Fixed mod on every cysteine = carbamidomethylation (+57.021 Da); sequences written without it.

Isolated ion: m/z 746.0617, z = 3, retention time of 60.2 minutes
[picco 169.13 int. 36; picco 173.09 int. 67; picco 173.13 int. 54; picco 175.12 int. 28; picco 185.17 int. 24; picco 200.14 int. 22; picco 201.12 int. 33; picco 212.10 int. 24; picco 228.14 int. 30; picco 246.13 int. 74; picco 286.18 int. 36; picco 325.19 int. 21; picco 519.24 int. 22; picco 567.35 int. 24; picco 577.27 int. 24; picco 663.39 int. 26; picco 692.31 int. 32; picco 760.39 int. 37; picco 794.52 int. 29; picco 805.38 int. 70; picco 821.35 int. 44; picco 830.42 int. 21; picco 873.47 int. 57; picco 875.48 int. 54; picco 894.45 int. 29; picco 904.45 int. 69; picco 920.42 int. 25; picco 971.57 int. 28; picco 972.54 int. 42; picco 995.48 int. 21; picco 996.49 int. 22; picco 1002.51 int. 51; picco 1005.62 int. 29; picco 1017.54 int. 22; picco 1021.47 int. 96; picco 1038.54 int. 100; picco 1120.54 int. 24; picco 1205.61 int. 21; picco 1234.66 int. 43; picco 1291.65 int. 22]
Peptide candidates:
#1 TALVLYHGM[+15.9949]PVYQSLQMLR (prob. 90%)
Mods: oxidation on M9 | Mass error: +4.0 ppm | Explained intensity: 25% | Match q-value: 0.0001 | Residues the ladder does not order: T1-A2, V4-M9, P10-V11, Q13-L18
Ion assignments: 1038.54 (y8), 173.09 (b2), 875.48 (y7), 1002.51 (b9), 1234.66 (y10), 286.18 (b3), 175.12 (y1)

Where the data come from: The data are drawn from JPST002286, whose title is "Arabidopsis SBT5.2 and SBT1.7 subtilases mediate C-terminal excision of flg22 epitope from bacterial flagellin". Experimental condition: organism: Arabidopsis thaliana; strain: Columbia; material: submerged culture medium; genotype: wild type; medium: B5 liquid medium with 1% sucrose; extract: Lys-C/trypsin digest. Digestion was done with trypsin. MS2 spectra: HCD, acquired on Q Exactive.